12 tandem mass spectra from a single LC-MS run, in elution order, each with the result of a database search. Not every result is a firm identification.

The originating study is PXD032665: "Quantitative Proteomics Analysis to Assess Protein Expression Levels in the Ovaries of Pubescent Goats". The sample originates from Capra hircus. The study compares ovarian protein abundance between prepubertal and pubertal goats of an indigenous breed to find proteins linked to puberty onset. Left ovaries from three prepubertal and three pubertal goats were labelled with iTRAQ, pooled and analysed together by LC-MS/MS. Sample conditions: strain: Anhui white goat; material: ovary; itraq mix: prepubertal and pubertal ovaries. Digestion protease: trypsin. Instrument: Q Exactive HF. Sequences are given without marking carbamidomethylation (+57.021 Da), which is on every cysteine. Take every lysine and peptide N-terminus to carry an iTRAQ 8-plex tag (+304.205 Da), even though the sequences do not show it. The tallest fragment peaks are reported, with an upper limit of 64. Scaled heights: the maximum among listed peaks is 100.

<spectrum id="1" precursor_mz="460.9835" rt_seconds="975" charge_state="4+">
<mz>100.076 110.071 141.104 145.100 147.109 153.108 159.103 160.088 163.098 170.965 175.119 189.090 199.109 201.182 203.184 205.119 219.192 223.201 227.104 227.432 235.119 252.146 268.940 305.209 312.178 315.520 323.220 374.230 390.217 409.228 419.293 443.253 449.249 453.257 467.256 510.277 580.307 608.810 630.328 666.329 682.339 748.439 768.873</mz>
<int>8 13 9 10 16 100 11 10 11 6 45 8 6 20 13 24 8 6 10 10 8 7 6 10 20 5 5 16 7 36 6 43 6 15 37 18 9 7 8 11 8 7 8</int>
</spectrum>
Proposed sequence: SSGSRPGPEGDTPHR
Estimated confidence: 99%
Labelled peaks: {"175.119": "y(1)", "467.256": "b(7)²⁺", "409.228": "y(3)", "205.119": "y(3)²⁺", "312.178": "y(2)", "510.277": "y(4)", "110.071": "H immonium", "666.329": "b(11)²⁺", "580.307": "b(9)²⁺", "682.339": "y(6)", "608.810": "b(10)²⁺", "390.217": "b(5)²⁺"}

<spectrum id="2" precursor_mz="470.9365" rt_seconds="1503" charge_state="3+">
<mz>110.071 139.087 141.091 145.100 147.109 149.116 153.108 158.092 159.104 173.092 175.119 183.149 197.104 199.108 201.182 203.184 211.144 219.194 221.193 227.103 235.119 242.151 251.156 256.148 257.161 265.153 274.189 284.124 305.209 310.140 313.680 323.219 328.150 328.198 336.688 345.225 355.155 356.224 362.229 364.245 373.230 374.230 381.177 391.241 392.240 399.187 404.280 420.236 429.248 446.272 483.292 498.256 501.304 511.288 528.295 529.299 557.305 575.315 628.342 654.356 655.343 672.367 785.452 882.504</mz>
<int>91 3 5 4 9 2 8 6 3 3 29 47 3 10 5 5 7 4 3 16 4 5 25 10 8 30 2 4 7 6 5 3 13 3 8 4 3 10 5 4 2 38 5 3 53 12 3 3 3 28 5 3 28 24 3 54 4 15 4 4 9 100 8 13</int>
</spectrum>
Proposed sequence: SHPLPETAVR
Estimated confidence: 99%
Labelled peaks: {"672.367": "y(6)", "110.071": "H immonium", "529.299": "b(2)", "392.240": "b(1)", "183.149": "int(PL-CO)", "265.153": "b(2)²⁺", "175.119": "y(1)", "501.304": "a(2)", "446.272": "y(4)", "511.288": "b(2)-H2O", "227.103": "int(PE)", "575.315": "y(5)", "328.150": "int(PET)", "882.504": "y(8)", "399.187": "int(PETA)", "199.108": "int(PE-CO)", "256.148": "b(2)-H2O²⁺", "655.343": "y(6)-NH3", "336.688": "y(6)²⁺", "257.161": "y(2)-NH3", "785.452": "y(7)", "211.144": "int(PL)", "310.140": "int(PET-H2O)", "158.092": "y(1)-NH3", "313.680": "b(3)²⁺", "345.225": "y(3)", "654.356": "y(6)-H2O", "235.119": "int(HP)", "557.305": "y(5)-H2O", "429.248": "y(4)-NH3", "173.092": "int(TA)", "498.256": "int(PETAV)", "328.198": "y(3)-NH3", "274.189": "y(2)"}

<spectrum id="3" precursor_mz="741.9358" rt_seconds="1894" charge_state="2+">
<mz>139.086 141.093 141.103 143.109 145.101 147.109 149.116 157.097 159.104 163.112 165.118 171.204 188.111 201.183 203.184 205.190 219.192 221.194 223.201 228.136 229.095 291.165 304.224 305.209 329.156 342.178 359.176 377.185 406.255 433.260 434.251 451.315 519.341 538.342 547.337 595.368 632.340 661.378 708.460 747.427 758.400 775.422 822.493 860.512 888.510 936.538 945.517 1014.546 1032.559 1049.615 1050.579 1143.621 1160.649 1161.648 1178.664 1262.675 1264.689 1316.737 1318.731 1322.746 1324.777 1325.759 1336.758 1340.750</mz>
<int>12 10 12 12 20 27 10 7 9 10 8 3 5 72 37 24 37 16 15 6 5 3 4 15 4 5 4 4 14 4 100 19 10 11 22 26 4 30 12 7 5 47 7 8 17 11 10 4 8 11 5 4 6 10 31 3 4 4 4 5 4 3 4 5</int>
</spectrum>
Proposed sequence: ELNNLGSK
Estimated confidence: 99%
Labelled peaks: {"434.251": "b(1)", "775.422": "b(4)", "661.378": "b(3)", "595.368": "y(3)", "547.337": "b(2)", "451.315": "y(1)", "888.510": "b(5)", "305.209": "cleaved tag", "406.255": "a(1)", "708.460": "y(4)", "1049.615": "y(7)", "538.342": "y(2)", "936.538": "y(6)", "945.517": "b(6)", "519.341": "a(2)", "860.512": "a(5)", "1032.559": "b(7)", "747.427": "a(4)", "822.493": "y(5)", "758.400": "b(4)-NH3", "1014.546": "b(7)-H2O"}

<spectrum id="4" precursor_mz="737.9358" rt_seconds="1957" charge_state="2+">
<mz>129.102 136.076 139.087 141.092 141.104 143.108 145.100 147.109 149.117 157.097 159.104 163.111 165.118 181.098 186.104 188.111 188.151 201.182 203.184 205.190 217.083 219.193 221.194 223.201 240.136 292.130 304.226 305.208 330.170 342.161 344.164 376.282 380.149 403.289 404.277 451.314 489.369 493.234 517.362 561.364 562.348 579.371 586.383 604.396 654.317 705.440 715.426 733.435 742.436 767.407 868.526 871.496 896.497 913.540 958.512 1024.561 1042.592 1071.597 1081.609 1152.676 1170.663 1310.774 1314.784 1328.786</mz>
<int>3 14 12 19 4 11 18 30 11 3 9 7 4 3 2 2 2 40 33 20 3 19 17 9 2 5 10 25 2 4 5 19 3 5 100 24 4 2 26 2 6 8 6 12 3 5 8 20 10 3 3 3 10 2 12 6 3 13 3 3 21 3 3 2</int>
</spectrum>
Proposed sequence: VISEYQK
Estimated confidence: 99%
Labelled peaks: {"404.277": "b(1)", "517.362": "b(2)", "305.208": "cleaved tag", "451.314": "y(1)", "733.435": "b(4)", "376.282": "a(1)", "136.076": "Y immonium", "1071.597": "y(6)", "958.512": "y(5)", "604.396": "b(3)", "742.436": "y(3)", "896.497": "b(5)", "579.371": "y(2)", "715.426": "b(4)-H2O", "1024.561": "b(6)", "562.348": "y(2)-NH3", "586.383": "b(3)-H2O", "705.440": "a(4)", "292.130": "int(YQ)", "489.369": "a(2)", "871.496": "y(4)", "561.364": "y(2)-H2O"}

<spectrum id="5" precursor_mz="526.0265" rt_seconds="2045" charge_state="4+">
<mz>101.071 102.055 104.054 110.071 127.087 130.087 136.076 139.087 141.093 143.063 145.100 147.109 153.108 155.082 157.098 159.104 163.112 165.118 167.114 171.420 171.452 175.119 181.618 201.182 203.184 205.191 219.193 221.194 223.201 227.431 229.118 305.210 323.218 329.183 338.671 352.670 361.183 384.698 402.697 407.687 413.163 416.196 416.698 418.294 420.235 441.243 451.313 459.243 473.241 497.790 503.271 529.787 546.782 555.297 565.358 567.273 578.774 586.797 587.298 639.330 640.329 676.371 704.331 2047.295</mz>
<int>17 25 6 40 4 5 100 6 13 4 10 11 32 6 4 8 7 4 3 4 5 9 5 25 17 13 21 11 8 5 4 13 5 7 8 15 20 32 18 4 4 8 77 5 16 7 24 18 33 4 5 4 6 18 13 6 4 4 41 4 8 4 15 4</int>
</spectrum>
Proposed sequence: DM[+15.9949]HQILDAYENK
Estimated confidence: 99%
Labelled peaks: {"136.076": "Y immonium", "416.698": "b(4)²⁺", "587.298": "b(7)²⁺", "110.071": "H immonium", "473.241": "b(5)²⁺", "102.055": "E immonium", "451.313": "y(1)", "101.071": "Q immonium", "420.235": "b(1)", "704.331": "b(3)", "352.670": "b(3)²⁺", "305.210": "cleaved tag", "565.358": "y(2)", "640.329": "b(3)-CH4SO", "567.273": "b(2)", "104.054": "M immonium", "503.271": "b(2)-CH4SO", "407.687": "b(4)-H2O²⁺", "578.774": "b(7)-NH3²⁺", "529.787": "b(6)²⁺", "229.118": "int(LD)"}

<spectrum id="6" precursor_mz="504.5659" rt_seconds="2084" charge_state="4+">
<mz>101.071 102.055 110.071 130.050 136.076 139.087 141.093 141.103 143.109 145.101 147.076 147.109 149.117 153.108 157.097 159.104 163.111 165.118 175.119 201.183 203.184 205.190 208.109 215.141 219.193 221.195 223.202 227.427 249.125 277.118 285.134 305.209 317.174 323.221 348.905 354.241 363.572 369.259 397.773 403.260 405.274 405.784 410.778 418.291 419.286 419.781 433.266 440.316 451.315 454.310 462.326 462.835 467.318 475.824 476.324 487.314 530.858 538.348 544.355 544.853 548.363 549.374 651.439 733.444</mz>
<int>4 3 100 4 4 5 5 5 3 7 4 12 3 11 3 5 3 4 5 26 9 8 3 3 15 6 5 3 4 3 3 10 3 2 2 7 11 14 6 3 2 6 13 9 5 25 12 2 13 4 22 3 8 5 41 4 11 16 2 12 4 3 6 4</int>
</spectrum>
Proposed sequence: KTLHFEISK
Estimated confidence: 99%
Labelled peaks: {"110.071": "H immonium", "476.324": "b(3)²⁺", "419.781": "b(2)²⁺", "538.348": "y(2)", "369.259": "b(1)²⁺", "410.778": "b(2)-H2O²⁺", "451.315": "y(1)", "544.853": "b(4)²⁺", "363.572": "b(4)³⁺", "305.209": "cleaved tag", "467.318": "b(3)-H2O²⁺", "651.439": "y(3)", "249.125": "int(FE-CO)", "285.134": "int(HF)", "102.055": "E immonium", "277.118": "int(FE)"}

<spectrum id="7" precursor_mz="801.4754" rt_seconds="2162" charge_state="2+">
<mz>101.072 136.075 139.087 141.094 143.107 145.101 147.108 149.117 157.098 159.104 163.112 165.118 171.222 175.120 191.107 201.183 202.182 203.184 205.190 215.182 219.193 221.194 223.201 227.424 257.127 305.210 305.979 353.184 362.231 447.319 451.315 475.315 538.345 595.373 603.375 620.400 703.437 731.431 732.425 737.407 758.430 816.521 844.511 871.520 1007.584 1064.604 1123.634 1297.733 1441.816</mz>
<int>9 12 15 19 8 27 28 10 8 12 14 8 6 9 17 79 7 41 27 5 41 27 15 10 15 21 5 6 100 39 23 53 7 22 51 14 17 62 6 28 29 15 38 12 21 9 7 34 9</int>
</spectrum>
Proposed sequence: GIQQLYGSK
Estimated confidence: 99%
Labelled peaks: {"362.231": "b(1)", "731.431": "b(4)", "475.315": "b(2)", "603.375": "b(3)", "447.319": "a(2)", "844.511": "b(5)", "758.430": "y(4)", "451.315": "y(1)", "595.373": "y(3)", "1007.584": "b(6)", "305.210": "cleaved tag", "703.437": "a(4)", "816.521": "a(5)", "136.075": "Y immonium", "871.520": "y(5)", "101.072": "Q immonium", "1064.604": "b(7)", "538.345": "y(2)"}

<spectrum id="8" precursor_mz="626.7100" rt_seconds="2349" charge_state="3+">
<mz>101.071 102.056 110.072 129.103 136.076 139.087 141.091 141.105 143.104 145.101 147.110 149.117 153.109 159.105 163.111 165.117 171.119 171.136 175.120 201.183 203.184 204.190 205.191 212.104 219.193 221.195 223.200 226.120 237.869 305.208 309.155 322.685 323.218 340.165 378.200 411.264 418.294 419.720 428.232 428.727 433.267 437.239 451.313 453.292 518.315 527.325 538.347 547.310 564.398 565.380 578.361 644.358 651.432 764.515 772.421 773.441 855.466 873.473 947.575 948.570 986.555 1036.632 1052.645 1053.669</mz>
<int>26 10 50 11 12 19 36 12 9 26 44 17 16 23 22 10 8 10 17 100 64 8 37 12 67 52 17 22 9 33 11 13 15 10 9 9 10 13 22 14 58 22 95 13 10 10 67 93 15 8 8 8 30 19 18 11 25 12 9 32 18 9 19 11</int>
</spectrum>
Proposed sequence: QNPQTLQLISK
Estimated confidence: 99%
Labelled peaks: {"451.313": "y(1)", "547.310": "b(2)", "538.347": "y(2)", "433.267": "b(1)", "305.208": "cleaved tag", "651.432": "y(3)", "101.071": "Q immonium", "855.466": "b(5)-H2O", "764.515": "y(4)", "986.555": "b(6)", "772.421": "b(4)", "873.473": "b(5)", "644.358": "b(3)"}

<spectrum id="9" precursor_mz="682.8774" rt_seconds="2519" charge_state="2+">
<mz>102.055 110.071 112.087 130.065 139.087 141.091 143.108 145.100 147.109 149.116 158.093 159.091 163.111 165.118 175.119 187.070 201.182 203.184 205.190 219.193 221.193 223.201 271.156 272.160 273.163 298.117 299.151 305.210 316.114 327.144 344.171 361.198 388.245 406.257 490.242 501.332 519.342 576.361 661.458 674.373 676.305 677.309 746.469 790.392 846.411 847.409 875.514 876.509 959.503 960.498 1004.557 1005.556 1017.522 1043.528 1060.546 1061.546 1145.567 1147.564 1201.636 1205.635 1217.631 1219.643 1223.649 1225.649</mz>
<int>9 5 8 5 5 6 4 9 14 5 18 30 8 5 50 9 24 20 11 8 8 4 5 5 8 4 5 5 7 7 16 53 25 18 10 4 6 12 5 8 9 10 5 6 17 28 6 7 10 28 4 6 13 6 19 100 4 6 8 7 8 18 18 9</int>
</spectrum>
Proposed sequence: TLGLGEEWR
Estimated confidence: 99%
Labelled peaks: {"361.198": "y(2)", "175.119": "y(1)", "159.091": "W immonium", "158.093": "y(1)-NH3", "406.257": "b(1)", "846.411": "y(7)", "344.171": "y(2)-NH3", "576.361": "b(3)", "959.503": "y(8)", "490.242": "y(3)", "676.305": "y(5)", "102.055": "E immonium", "112.087": "R-NH3 immonium", "316.114": "int(GEE)", "519.342": "b(2)", "875.514": "b(6)", "746.469": "b(5)", "1004.557": "b(7)", "501.332": "b(2)-H2O"}

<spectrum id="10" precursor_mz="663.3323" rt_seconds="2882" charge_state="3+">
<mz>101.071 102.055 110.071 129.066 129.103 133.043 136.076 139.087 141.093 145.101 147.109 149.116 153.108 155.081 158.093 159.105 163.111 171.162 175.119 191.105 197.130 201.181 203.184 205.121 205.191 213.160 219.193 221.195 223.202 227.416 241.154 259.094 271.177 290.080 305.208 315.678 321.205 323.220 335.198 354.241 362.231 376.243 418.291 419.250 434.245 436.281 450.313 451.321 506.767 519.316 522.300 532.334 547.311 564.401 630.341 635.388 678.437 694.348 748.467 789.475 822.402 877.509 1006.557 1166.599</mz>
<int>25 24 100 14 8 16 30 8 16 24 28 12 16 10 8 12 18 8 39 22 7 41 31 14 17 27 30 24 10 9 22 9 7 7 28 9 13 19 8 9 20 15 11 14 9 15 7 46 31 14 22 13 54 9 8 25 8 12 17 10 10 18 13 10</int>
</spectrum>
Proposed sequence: GGQM[+15.9949]QCEELIAYLR
Estimated confidence: 99%
Labelled peaks: {"547.311": "b(3)", "175.119": "y(1)", "136.076": "Y immonium", "305.208": "cleaved tag", "101.071": "Q immonium", "635.388": "y(5)", "102.055": "E immonium", "522.300": "y(4)", "362.231": "b(1)", "877.509": "y(7)", "748.467": "y(6)", "133.043": "C(cam) immonium", "419.250": "b(2)", "519.316": "a(3)", "1006.557": "y(8)", "694.348": "b(4)", "1166.599": "y(9)", "822.402": "b(5)", "434.245": "y(3)-NH3", "158.093": "y(1)-NH3", "271.177": "y(2)-NH3"}

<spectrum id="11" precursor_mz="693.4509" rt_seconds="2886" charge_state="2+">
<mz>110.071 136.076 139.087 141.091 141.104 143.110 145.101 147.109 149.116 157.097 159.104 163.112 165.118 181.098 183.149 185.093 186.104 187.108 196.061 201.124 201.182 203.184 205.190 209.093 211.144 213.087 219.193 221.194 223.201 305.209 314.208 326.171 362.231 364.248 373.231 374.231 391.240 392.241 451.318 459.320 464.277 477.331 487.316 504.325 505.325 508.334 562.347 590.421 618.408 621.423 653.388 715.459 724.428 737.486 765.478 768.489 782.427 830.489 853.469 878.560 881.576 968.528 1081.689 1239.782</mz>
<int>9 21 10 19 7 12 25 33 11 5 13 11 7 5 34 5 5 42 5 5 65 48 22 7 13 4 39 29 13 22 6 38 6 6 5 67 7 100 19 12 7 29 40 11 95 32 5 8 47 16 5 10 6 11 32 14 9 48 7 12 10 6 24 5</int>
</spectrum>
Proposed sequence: SILFLGK
Estimated confidence: 50%
Next best: SIIFLGK (50%)
I/L variants: identical fragment masses.
Labelled peaks, assuming the first: {"392.241": "b(1)", "505.325": "b(2)", "618.408": "b(3)", "487.316": "b(2)-H2O", "508.334": "y(2)", "765.478": "b(4)", "477.331": "a(2)", "305.209": "cleaved tag", "451.318": "y(1)", "621.423": "y(3)", "768.489": "y(4)", "878.560": "b(5)", "737.486": "a(4)", "881.576": "y(5)", "590.421": "a(3)", "364.248": "a(1)"}

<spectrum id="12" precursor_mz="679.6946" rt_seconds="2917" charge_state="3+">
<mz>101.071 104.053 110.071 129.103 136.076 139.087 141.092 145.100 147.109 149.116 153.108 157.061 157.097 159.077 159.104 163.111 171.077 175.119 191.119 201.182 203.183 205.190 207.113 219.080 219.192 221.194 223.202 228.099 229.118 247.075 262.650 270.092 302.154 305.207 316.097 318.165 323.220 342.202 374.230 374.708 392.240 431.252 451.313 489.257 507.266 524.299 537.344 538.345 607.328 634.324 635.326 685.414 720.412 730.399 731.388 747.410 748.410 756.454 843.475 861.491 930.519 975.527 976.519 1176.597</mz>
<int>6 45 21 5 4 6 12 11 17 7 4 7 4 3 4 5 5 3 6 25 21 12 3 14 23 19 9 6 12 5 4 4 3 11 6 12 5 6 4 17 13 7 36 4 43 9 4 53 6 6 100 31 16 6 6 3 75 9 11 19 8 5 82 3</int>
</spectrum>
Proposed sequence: SDQLLDMSSAFSK
Estimated confidence: 99%
Labelled peaks: {"635.326": "b(3)", "976.519": "b(6)", "748.410": "b(4)", "538.345": "y(2)", "104.053": "M immonium", "507.266": "b(2)", "451.313": "y(1)", "685.414": "y(3)", "861.491": "b(5)", "720.412": "a(4)", "219.080": "int(MS)", "392.240": "b(1)", "229.118": "int(LD)", "843.475": "y(5)", "756.454": "y(4)", "930.519": "y(6)", "607.328": "a(3)", "342.202": "int(LLD)", "101.071": "Q immonium", "731.388": "b(4)-NH3", "730.399": "b(4)-H2O", "247.075": "int(DM)", "489.257": "b(2)-H2O", "159.077": "int(SA)", "1176.597": "y(8)"}